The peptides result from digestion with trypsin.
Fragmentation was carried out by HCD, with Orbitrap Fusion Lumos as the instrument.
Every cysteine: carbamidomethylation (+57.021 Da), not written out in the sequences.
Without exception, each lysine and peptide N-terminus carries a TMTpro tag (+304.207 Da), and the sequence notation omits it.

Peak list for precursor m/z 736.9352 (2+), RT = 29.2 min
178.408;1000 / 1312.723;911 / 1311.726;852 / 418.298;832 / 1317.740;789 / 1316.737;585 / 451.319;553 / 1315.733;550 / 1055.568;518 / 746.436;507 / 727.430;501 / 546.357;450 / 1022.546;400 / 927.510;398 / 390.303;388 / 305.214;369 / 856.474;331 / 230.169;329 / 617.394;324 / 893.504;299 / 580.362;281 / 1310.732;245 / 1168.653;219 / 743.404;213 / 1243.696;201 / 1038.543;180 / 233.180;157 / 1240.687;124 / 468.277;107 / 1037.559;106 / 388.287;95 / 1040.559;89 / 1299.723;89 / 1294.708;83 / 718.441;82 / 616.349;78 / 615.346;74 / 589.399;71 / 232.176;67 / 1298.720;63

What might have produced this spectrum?
IQAEFEK (0.99)

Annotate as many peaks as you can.
305.214	intact tag
390.303	a1
418.298	b1
451.319	y1
546.357	b2
580.362	y2
589.399	a3
617.394	b3
718.441	a4
727.430	y3
746.436	b4
856.474	y4
893.504	b5
927.510	y5
1022.546	b6
1037.559	y6-H2O
1038.543	y6-NH3
1055.568	y6

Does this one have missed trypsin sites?
It has none.

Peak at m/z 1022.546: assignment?
m/z 1022.546 is due to b6, that is, the first 6 residues (IQAEFE), charge 1+.